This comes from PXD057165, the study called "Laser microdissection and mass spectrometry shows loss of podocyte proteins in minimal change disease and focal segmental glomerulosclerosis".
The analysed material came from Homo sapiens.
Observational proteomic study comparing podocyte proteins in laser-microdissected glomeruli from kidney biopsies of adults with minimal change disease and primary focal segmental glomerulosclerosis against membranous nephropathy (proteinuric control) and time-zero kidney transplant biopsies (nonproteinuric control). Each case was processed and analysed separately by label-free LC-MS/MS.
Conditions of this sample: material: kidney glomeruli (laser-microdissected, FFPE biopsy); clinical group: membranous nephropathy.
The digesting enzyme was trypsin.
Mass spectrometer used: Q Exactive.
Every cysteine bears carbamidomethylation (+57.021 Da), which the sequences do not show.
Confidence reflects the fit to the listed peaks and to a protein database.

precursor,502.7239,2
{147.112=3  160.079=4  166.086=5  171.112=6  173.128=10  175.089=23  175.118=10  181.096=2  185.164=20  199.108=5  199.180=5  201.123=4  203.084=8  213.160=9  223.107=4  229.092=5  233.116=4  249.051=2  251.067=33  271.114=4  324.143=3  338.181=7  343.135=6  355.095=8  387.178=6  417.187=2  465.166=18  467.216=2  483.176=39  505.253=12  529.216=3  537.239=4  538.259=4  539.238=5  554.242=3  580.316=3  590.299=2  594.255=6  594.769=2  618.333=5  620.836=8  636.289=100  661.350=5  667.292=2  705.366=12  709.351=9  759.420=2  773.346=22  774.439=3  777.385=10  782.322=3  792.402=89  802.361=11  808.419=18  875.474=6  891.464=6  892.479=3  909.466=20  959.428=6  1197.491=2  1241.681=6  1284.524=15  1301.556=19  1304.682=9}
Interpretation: AMTFHGHGF
How sure: 60%
Competing matches: something else, probability 40%
Measured neutral mass: 1003.433 Da
Peak annotations:
{147.112=3[?]  160.079=4[?]  166.086=5[y1]  171.112=6[?]  173.128=10[?]  175.089=23[a2]  175.118=10[?]  181.096=2[?]  185.164=20[?]  199.108=5[?]  199.180=5[?]  201.123=4[?]  203.084=8[b2]  213.160=9[?]  223.107=4[y2]  229.092=5[?]  233.116=4[?]  249.051=2[?]  251.067=33[?]  271.114=4[?]  324.143=3[?]  338.181=7[?]  343.135=6[?]  355.095=8[?]  387.178=6[?]  417.187=2[y4]  465.166=18[?]  467.216=2[?]  483.176=39[?]  505.253=12[?]  529.216=3[?]  537.239=4[?]  538.259=4[?]  539.238=5[?]  554.242=3[y5]  580.316=3[?]  590.299=2[?]  594.255=6[?]  594.769=2[?]  618.333=5[?]  620.836=8[?]  636.289=100[?]  661.350=5[?]  667.292=2[?]  705.366=12[?]  709.351=9[?]  759.420=2[?]  773.346=22[?]  774.439=3[?]  777.385=10[?]  782.322=3[?]  792.402=89[?]  802.361=11[y7]  808.419=18[?]  875.474=6[?]  891.464=6[?]  892.479=3[?]  909.466=20[?]  959.428=6[?]  1197.491=2[?]  1241.681=6[?]  1284.524=15[?]  1301.556=19[?]  1304.682=9[?]}